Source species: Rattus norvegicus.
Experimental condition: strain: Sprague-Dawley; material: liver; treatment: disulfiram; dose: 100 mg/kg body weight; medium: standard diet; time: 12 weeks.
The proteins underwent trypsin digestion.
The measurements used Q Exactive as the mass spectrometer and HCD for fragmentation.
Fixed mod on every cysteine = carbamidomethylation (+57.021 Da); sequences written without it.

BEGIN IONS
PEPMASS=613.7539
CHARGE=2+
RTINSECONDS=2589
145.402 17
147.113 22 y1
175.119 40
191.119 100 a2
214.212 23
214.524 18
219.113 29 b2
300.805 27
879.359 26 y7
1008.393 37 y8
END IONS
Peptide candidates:
- AFEDMDQNEK 90%
Modifications: none
Elemental formula: C50H75N13O21S
Calculated mass: 1225.4921 Da
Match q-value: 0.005
Precursor neutral mass: 1225.493 Da